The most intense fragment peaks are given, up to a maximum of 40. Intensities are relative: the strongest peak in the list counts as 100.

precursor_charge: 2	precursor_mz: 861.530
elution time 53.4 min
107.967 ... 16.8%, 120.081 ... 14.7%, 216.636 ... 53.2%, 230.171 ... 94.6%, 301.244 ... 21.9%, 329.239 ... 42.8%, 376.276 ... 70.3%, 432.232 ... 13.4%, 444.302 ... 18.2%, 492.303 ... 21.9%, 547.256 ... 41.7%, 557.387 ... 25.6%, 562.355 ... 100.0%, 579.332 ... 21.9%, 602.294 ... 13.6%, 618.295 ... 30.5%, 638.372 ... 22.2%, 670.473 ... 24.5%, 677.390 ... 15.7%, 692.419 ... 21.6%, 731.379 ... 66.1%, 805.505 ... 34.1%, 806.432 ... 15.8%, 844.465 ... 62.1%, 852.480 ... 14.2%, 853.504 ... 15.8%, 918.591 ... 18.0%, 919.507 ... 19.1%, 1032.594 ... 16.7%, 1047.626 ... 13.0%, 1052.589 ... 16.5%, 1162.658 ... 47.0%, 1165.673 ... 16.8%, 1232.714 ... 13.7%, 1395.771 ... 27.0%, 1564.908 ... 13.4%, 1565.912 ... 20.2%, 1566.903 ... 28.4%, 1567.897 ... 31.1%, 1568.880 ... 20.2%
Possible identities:
1. [TMT6plex]-TLLLTVVDFDK[TMT6plex] (99%)
PTMs: a TMT 6/10/11-plex tag on the N-terminus and a TMT 6/10/11-plex tag on K11 | Molecular formula: C75[13C]8H138N14[15N]2O22 | Monoisotopic mass: 1721.0381 Da | Backbone bonds with an ion: 6 of 10
Annotation:
mz,ion
120.081,imm(F)
230.171,cleaved tag
376.276,y1
444.302,b2
557.387,b3
638.372,y3
670.473,b4
852.480,y5
1052.589,y7
1165.673,y8

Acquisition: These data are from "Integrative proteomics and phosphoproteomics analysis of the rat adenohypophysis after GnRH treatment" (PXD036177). The sample was taken from Rattus norvegicus. Recorded for this sample: material: adenohypophysis; multiplexed conditions: negative control and GnRH (gonadorelin) treated. The digesting enzyme was trypsin. Run on Q Exactive HF, fragmented with HCD.